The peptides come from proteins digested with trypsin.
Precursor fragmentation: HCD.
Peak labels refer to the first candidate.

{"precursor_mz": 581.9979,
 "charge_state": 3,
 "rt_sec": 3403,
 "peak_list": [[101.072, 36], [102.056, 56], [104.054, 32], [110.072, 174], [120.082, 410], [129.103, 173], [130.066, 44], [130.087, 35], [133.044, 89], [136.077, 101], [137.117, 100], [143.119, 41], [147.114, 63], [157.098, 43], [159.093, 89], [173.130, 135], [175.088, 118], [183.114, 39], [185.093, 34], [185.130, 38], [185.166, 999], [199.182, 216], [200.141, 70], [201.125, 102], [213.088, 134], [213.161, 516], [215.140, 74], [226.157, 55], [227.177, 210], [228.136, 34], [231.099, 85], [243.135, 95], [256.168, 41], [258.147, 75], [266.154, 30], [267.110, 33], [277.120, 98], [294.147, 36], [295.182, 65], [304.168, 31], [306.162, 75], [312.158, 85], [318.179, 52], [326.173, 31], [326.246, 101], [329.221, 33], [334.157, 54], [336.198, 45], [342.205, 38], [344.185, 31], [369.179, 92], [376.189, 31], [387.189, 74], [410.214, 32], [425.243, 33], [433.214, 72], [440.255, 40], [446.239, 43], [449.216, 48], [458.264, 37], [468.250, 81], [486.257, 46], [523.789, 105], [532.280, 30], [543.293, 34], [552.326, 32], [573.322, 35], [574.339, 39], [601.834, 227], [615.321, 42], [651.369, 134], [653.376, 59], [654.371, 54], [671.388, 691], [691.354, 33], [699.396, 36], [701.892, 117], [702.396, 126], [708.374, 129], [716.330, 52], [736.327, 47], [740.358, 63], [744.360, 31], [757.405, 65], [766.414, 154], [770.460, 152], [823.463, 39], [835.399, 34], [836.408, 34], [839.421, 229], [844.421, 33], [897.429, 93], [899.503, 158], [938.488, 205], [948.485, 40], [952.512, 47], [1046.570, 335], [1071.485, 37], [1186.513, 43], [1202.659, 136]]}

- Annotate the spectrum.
  147.114 y1 +K; 318.179 y3 +NG; 446.239 y4 +Q; 574.339 y5 +K; 671.388 y6 +P; 336.198 y6 2+; 770.460 y7 +V; 899.503 y8 +E; 1046.570 y9 +F; 523.789 y9 2+; 573.322 y10 2+ +V; 1202.659 y11 +G; 601.834 y11 2+; 651.369 y12 2+ +V; 701.892 y13 2+ +T; 766.414 y14 2+ +E; 213.161 b2 +VL; 342.205 b3 +E; 129.103 y1-H2O; 130.087 y1-NH3; 757.405 y14-H2O 2+; 425.243 b4-H2O; 185.166 a2; 157.098 internal VG; 173.130 internal TV-CO; 183.114 internal TV-H2O; 201.125 internal TV; 213.088 internal ET-H2O; 215.140 internal LE-CO; 226.157 internal PK; 231.099 internal ET; 243.135 internal LE; 256.168 internal VGV; 258.147 internal TVG; 277.120 internal FE; 304.168 internal GVF; 326.173 internal EVP; 344.185 internal LET; 376.189 internal VFE; 387.189 internal ETVG; 433.214 internal GVFE; 101.072 imm. Q; 102.056 imm. E; 120.082 imm. F; 702.396 y13 2+ isotope

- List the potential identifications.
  {"VLETVGVFEVPKQNGK": "99%"}